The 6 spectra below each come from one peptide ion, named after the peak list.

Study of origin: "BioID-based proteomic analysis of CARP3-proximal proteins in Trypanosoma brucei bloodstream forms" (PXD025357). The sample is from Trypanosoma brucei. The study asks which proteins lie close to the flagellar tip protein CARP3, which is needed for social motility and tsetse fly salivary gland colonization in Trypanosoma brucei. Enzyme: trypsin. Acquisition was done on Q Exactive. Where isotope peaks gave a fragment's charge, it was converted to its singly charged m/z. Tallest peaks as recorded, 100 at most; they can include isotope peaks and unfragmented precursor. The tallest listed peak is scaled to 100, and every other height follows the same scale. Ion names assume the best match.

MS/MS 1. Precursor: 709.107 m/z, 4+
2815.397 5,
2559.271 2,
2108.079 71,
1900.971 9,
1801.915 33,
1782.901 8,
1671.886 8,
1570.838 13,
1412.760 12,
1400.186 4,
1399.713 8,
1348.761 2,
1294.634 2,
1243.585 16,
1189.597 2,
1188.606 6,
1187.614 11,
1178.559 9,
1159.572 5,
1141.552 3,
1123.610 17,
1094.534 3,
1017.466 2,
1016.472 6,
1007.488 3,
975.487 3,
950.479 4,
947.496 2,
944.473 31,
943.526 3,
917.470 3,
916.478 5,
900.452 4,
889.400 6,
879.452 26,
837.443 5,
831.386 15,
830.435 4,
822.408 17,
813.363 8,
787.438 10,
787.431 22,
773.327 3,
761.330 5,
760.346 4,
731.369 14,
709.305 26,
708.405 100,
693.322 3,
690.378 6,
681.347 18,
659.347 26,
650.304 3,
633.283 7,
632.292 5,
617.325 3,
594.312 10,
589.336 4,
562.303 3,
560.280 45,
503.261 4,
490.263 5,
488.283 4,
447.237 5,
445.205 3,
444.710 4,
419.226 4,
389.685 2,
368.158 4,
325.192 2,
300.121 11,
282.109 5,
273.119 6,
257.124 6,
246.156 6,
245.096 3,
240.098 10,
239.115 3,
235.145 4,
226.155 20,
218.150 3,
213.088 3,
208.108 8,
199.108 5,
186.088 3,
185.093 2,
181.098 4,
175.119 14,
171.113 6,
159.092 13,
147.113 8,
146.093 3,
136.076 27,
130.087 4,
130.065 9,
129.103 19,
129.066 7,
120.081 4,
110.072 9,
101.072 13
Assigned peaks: 175.119 y_1, 488.283 y_4, 617.325 y_5, 731.369 y_6, 830.435 y_7, 943.526 y_8, 1187.614 y_10, 594.312 y_10²⁺, 1412.760 y_12, 1570.838 y_14, 1671.886 y_15, 900.452 y_16²⁺, 257.124 b_2, 650.304 b_5, 389.685 b_6²⁺, 632.292 b_10²⁺, 1123.610 y_10-CH4SO, 1348.761 y_12-CH4SO, 1782.901 y_16-NH3, 2559.271 y_22-H2O, 239.115 b_2-H2O, 240.098 b_2-NH3, 368.158 b_3-NH3, 633.283 b_5-NH3, 760.346 b_6-H2O, 761.330 b_6-NH3, 889.400 b_7-NH3, 444.710 b_7-H2O²⁺, 445.205 b_7-NH3²⁺, 1016.472 b_8-H2O, 101.072 a_1, 110.072 Imm-H
Assignment: QQQQHQQQQTSAPKPM[Oxidation]LVNEALER, high
Modified residues: oxidation on M16; Bonds covered: 14 of 23; Protein: Uncharacterized protein (Tb09.211.1150, Q38E40)

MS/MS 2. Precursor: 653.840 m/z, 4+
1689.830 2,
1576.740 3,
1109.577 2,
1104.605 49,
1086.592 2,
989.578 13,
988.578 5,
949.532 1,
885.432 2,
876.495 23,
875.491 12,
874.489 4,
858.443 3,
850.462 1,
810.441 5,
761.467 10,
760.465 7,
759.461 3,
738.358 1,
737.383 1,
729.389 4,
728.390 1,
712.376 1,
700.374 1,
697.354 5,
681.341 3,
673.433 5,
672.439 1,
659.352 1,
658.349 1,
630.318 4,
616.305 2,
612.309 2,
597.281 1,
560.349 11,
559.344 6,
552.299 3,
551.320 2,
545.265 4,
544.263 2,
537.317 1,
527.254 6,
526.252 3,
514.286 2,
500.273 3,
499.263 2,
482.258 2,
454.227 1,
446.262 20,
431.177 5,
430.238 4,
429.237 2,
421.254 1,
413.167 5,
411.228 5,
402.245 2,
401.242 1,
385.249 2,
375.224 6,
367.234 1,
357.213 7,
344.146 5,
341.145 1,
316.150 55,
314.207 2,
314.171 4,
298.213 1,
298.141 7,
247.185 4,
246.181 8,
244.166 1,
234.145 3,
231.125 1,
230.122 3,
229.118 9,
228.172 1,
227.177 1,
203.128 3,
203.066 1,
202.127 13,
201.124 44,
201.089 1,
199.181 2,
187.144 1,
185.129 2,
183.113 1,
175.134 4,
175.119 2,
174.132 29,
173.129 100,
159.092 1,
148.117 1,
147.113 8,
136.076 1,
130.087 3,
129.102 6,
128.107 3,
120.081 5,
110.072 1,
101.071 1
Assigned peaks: 147.113 y_1, 234.145 y_2, 551.320 y_5, 737.383 y_7, 850.462 y_8, 949.532 y_9, 1109.577 y_10, 738.358 y_14²⁺, 1576.740 y_15, 526.252 y_15³⁺, 1689.830 y_16, 229.118 b_2, 357.213 b_3, 697.354 b_6, 810.441 b_7, 129.102 y_1-H2O, 130.087 y_1-NH3, 201.124 a_2, 110.072 Imm-H, 120.081 Imm-F, 148.117 y_1 isotope, 202.127 a_2 isotope, 203.128 a_2 2nd isotope, 230.122 b_2 isotope, 231.125 b_2 2nd isotope
Assignment: DLKPENILLTGDGHC[Carbamidomethyl]VLADFGLSK, high
Modified residues: carbamidomethylation on C15; Bonds covered: 14 of 23; Protein: Serine/threonine-protein kinase, putative (Tb03.48O8.470, Q582V7)

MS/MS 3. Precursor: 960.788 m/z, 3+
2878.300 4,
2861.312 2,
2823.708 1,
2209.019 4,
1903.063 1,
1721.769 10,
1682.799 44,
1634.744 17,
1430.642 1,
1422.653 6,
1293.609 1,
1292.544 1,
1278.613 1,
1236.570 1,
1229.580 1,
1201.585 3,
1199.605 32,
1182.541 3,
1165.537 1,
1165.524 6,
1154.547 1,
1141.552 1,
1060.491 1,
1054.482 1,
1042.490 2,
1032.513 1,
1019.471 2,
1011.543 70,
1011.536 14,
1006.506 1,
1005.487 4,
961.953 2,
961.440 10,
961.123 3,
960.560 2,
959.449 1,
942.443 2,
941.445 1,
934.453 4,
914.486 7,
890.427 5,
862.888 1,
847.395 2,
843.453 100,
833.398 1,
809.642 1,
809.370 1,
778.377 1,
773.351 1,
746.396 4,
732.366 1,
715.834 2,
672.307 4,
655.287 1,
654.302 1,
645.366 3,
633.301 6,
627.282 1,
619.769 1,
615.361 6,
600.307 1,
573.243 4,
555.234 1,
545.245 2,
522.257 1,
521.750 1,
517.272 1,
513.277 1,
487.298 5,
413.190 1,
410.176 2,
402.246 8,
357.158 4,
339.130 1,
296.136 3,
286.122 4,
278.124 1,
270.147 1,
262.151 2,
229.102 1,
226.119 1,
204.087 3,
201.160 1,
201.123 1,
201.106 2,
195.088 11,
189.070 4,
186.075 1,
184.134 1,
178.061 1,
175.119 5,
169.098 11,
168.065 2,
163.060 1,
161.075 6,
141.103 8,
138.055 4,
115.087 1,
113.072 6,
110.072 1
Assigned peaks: 175.119 y_1, 402.246 y_4, 517.272 y_5, 645.366 y_6, 934.453 y_9, 1005.487 y_10, 1165.524 y_11, 1278.613 y_12, 1422.653 y_14, 1634.744 y_16, 1721.769 y_17, 1054.482 y_21²⁺, 2209.019 y_22, 1154.547 y_23²⁺, 195.088 b_2, 296.136 b_3, 410.176 b_4, 573.243 b_5, 672.307 b_6, 773.351 b_7, 1060.491 b_10, 1182.541 b_23²⁺, 809.370 y_16-NH3²⁺, 278.124 b_3-H2O, 555.234 b_5-H2O, 654.302 b_6-H2O, 655.287 b_6-NH3, 941.445 b_9-H2O, 942.443 b_9-NH3, 1042.490 b_10-H2O, 521.750 b_10-H2O²⁺, 1141.552 b_11-H2O, 1229.580 b_12-NH3, 545.245 a_5, 1032.513 a_10, 110.072 Imm-H
Assignment: GHTNYVTSVTVSPDGSLC[Carbamidomethyl]ASSDKDGVAR, high
Modified residues: carbamidomethylation on C18; Bonds covered: 18 of 27; Protein: Small ribosomal subunit protein RACK1 (P69103)

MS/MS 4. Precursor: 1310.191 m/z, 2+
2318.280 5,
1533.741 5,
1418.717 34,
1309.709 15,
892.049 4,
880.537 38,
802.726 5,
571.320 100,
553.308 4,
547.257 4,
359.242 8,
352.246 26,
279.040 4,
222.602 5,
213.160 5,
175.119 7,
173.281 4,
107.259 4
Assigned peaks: 175.119 y_1, 359.242 y_3, 571.320 y_5, 880.537 y_8, 1418.717 y_13, 1533.741 y_14, 213.160 b_2, 553.308 y_5-H2O
Assignment: VLLSVC[Carbamidomethyl]SLLTDPNPDDPLVPDIAR, fairly high
Modified residues: carbamidomethylation on C6; Bonds covered: 7 of 23; Protein: Ubiquitin-conjugating enzyme E2, putative (Tb05.28F8.340, Q57W45)

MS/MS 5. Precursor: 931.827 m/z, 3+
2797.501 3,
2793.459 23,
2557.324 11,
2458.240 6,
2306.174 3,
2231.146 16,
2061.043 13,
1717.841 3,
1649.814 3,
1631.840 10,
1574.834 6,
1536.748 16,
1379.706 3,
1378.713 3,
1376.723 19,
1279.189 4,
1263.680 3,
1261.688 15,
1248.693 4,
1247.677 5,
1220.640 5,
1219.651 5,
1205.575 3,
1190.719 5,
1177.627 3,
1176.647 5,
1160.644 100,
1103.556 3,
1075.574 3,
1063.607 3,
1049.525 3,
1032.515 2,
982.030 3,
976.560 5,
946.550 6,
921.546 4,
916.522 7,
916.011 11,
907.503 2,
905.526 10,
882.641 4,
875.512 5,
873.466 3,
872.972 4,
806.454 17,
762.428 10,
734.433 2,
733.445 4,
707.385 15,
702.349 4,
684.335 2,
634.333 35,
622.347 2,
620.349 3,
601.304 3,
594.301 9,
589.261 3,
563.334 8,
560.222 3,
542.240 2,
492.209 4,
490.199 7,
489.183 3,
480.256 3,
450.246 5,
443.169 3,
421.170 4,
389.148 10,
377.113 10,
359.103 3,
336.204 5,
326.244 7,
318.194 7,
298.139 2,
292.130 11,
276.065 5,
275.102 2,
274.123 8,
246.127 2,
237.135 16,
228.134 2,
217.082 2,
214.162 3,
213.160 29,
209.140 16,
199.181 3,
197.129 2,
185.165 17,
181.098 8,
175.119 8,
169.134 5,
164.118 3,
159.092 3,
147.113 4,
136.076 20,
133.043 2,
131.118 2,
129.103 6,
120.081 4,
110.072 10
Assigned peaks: 175.119 y_1, 634.333 y_5, 762.428 y_6, 875.512 y_7, 946.550 y_8, 1075.574 y_9, 1176.647 y_10, 1247.677 y_11, 1378.713 y_12, 1574.834 y_14, 1631.840 y_15, 872.972 y_16²⁺, 2061.043 y_20, 2231.146 y_22, 2458.240 y_24, 2557.324 y_25, 1279.189 y_25²⁺, 237.135 b_2, 336.204 b_3, 450.246 b_4, 563.334 b_5, 620.349 b_6, 733.445 b_7, 1049.525 b_11, 1219.651 b_13, 1220.640 y_24-H2O²⁺, 318.194 b_3-H2O, 1032.515 b_11-NH3, 209.140 a_2, 2793.459 precursor, 228.134 internal GIG, 110.072 Imm-H, 120.081 Imm-F, 873.466 y_16²⁺ isotope, 1379.706 y_12 isotope
Assignment: HVVNIGIGGSDLGPVMATEALKPFSQR, high
Modified residues: none; Bonds covered: 18 of 26

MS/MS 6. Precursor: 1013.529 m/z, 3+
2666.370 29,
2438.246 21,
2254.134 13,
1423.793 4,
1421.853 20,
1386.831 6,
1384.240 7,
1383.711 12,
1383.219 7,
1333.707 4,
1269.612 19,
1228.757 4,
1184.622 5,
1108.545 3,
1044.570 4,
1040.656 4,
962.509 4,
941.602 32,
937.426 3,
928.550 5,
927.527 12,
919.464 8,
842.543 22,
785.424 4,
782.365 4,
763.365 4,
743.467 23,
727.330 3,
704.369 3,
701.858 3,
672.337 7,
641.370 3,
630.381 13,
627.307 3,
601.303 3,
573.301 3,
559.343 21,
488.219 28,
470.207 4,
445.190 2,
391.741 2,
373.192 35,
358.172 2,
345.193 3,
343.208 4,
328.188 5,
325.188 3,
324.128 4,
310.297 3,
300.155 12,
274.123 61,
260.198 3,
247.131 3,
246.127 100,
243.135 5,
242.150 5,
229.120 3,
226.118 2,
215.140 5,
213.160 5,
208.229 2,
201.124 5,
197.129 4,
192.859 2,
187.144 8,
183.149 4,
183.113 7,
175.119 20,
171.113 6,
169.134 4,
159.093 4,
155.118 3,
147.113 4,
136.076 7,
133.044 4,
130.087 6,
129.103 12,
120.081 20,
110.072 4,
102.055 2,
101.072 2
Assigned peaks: 147.113 y_1, 260.198 y_2, 187.144 y_3²⁺, 559.343 y_5, 630.381 y_6, 743.467 y_7, 842.543 y_8, 941.602 y_9, 1040.656 y_10, 1228.757 y_12, 1386.831 y_14, 962.509 y_19²⁺, 2254.134 y_22, 2438.246 y_24, 2666.370 y_26, 1333.707 y_26²⁺, 1383.219 y_27²⁺, 274.123 b_2, 373.192 b_3, 488.219 b_4, 601.303 b_5, 672.337 b_6, 785.424 b_7, 129.103 y_1-H2O, 130.087 y_1-NH3, 470.207 b_4-H2O, 133.044 a_1, 246.127 a_2, 345.193 a_3, 183.113 internal IS-H2O, 201.124 internal IS, 213.160 internal LV, 215.140 internal EL-CO, 229.120 internal DI, 242.150 internal LAG, 243.135 internal EL, 300.155 internal DIA, 328.188 internal LVD, 101.072 Imm-Q, 102.055 Imm-E, 110.072 Imm-H, 247.131 a_2 isotope, 1383.711 y_27²⁺ isotope
Assignment: C[Carbamidomethyl]LVDIAISQDHEVGDGTTSVVVLAGELLK, high
Modified residues: carbamidomethylation on C1; Bonds covered: 18 of 28; Protein: T-complex protein 1 subunit eta (Tb09.211.2570, Q38DP9)